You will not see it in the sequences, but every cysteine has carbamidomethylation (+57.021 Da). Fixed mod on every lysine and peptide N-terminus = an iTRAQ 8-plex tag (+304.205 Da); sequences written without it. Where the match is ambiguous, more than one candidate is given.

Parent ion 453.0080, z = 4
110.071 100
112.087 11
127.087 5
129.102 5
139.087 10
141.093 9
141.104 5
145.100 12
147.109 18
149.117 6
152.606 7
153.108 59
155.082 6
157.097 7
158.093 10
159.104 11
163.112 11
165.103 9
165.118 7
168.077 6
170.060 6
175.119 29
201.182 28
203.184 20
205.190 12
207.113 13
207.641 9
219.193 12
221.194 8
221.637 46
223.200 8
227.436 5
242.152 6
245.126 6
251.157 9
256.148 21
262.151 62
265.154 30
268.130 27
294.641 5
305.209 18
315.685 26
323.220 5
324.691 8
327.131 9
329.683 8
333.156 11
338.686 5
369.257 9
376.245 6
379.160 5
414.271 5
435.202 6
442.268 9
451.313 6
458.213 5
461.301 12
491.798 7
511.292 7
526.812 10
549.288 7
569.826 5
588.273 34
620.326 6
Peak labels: y1 +R 175.12, y2 +S 262.15, y5 +PND 588.27, y5 2+ 294.64, b1 +H 442.27, b1 2+ 221.64, b2 2+ +S 265.15, b3 2+ +F 338.69, y1-NH3 158.09, y2-NH3 245.13, b2-H2O 511.29, b2-H2O 2+ 256.15, b3-H2O 2+ 329.68, a1 414.27, internal PND 327.13, imm H 110.07, imm R-NH3 112.09, intact tag 305.21
Match: HSFIKPNDSR 98%
Modified residues: only the fixed ones
Chemical formula: C66[13C]14H129N23[15N]2O22
Monoisotopic mass: 1808.0154 Da
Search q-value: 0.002

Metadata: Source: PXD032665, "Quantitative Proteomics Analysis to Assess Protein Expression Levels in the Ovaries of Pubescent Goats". Organism: Capra hircus. Experimental condition: strain: Anhui white goat; material: ovary; itraq mix: prepubertal and pubertal ovaries. Proteolytic enzyme: trypsin. Recorded on Q Exactive HF.